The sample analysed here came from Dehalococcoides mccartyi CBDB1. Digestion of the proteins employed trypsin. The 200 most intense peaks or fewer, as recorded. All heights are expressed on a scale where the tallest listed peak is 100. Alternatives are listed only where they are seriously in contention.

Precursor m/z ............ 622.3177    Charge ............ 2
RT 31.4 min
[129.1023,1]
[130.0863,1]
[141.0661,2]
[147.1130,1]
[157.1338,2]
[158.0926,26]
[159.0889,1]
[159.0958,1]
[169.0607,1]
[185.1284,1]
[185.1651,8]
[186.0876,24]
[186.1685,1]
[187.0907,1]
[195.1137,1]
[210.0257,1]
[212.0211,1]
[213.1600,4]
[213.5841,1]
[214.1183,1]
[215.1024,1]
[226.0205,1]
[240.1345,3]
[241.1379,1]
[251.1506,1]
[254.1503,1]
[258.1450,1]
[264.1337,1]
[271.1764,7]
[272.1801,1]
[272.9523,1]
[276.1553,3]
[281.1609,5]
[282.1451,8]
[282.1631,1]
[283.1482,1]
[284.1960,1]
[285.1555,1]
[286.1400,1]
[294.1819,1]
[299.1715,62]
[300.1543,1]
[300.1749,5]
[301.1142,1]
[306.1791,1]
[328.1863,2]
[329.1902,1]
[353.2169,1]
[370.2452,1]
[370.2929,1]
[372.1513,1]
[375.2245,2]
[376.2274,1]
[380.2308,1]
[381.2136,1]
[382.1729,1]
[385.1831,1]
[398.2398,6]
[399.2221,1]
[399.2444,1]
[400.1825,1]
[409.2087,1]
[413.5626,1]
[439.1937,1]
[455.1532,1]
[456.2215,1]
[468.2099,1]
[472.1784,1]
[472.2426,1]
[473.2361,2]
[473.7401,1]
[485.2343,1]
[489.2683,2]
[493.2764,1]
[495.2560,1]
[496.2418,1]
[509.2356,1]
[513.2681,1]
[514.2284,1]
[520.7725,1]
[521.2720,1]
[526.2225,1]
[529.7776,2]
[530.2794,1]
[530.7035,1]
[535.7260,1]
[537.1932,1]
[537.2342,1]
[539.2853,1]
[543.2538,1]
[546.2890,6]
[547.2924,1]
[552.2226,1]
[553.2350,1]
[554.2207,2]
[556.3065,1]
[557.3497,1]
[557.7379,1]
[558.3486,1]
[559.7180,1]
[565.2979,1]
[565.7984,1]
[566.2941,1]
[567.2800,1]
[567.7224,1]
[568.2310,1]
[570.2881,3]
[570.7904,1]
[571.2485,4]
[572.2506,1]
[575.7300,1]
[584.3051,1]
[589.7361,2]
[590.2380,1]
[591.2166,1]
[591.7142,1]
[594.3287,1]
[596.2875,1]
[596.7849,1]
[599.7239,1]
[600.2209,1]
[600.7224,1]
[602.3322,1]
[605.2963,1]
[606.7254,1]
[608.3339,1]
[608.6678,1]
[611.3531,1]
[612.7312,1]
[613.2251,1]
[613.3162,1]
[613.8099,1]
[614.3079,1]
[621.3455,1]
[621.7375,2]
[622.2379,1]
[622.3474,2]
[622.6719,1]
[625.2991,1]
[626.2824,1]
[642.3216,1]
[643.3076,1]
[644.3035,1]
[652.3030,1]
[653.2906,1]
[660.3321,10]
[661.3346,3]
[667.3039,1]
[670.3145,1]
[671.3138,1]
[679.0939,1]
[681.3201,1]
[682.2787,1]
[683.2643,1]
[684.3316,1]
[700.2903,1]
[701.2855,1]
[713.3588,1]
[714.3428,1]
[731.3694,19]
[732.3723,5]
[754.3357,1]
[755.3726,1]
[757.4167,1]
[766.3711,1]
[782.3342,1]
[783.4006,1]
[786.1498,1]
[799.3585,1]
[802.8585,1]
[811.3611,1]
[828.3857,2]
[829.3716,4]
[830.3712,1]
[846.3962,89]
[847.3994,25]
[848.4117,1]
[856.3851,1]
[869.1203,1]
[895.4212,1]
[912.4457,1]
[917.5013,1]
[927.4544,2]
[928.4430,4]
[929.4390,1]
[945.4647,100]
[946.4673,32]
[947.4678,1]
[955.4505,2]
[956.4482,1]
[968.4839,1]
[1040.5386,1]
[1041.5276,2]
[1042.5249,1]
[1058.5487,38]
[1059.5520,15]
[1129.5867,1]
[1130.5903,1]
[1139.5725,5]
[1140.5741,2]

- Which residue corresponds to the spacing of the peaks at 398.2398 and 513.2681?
  Between the peaks lies a gap of 115.0283, matching aspartate (D), for which the residue mass is 115.0269.

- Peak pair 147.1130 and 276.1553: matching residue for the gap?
  Between the peaks lies a gap of 129.0423, matching glutamate (E), for which the residue mass is 129.0426.

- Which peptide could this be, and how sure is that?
  NALVDANGNVEK (confidence 0.99)

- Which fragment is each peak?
  147.1130 -> y(1) | 276.1553 -> y(2) | 375.2245 -> y(3) | 489.2683 -> y(4) | 546.2890 -> y(5) | 660.3321 -> y(6) | 731.3694 -> y(7) | 846.3962 -> y(8) | 945.4647 -> y(9) | 473.2361 -> y(9)++ | 1058.5487 -> y(10) | 529.7776 -> y(10)++ | 1129.5867 -> y(11) | 565.2979 -> y(11)++ | 186.0876 -> b(2) | 299.1715 -> b(3) | 398.2398 -> b(4) | 513.2681 -> b(5) | 584.3051 -> b(6) | 755.3726 -> b(8) | 968.4839 -> b(10) | 129.1023 -> y(1)-H2O | 130.0863 -> y(1)-NH3 | 258.1450 -> y(2)-H2O | 472.2426 -> y(4)-NH3 | 642.3216 -> y(6)-H2O | 643.3076 -> y(6)-NH3 | 713.3588 -> y(7)-H2O | 714.3428 -> y(7)-NH3 | 828.3857 -> y(8)-H2O | 829.3716 -> y(8)-NH3 | 927.4544 -> y(9)-H2O | 928.4430 -> y(9)-NH3 | 1040.5386 -> y(10)-H2O | 1041.5276 -> y(10)-NH3 | 520.7725 -> y(10)-H2O++ | 169.0607 -> b(2)-NH3 | 281.1609 -> b(3)-H2O | 282.1451 -> b(3)-NH3 | 380.2308 -> b(4)-H2O | 381.2136 -> b(4)-NH3 | 495.2560 -> b(5)-H2O | 496.2418 -> b(5)-NH3 | 566.2941 -> b(6)-H2O | 567.2800 -> b(6)-NH3 | 681.3201 -> b(7)-NH3 | 158.0926 -> a(2) | 271.1764 -> a(3) | 370.2452 -> a(4) | 556.3065 -> a(6) | 613.3162 -> p-H2O++ | 613.8099 -> p-NH3++ | 157.1338 -> int AL-CO | 185.1284 -> int AL | 185.1651 -> int LV-CO | 213.1600 -> int LV | 214.1183 -> int NV | 215.1024 -> int VD | 284.1960 -> int ALV | 286.1400 -> int VDA | 301.1142 -> int DAN | 328.1863 -> int LVD | 385.1831 -> int NGNV | 399.2221 -> int ALVD | 400.1825 -> int VDAN | 159.0958 -> a(2) iso1 | 186.1685 -> int LV-CO iso1 | 187.0907 -> b(2) iso1 | 272.1801 -> a(3) iso1 | 282.1631 -> b(3)-H2O iso1 | 283.1482 -> b(3)-NH3 iso1 | 300.1749 -> b(3) iso1 | 329.1902 -> int LVD iso1 | 376.2274 -> y(3) iso1 | 399.2444 -> b(4) iso1 | 473.7401 -> y(9)++ iso1 | 521.2720 -> y(10)-H2O++ iso1 | 530.2794 -> y(10)++ iso1 | 547.2924 -> y(5) iso1 | 565.7984 -> y(11)++ iso1 | 614.3079 -> p-NH3++ iso1 | 661.3346 -> y(6) iso1 | 732.3723 -> y(7) iso1 | 830.3712 -> y(8)-NH3 iso1 | 847.3994 -> y(8) iso1 | 929.4390 -> y(9)-NH3 iso1 | 946.4673 -> y(9) iso1 | 947.4678 -> y(9) iso2 | 1042.5249 -> y(10)-NH3 iso1 | 1059.5520 -> y(10) iso1 | 1130.5903 -> y(11) iso1

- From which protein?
  Elongation factor Ts (tsf, A0A916NYI1), residues 24 to 35.

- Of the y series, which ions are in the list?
  y1, y2, y3, y4, y5, y6, y7, y8, y9, y10 and y11.

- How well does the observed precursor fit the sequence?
  Theoretical m/z = 622.3175, thus error = +0.3 ppm.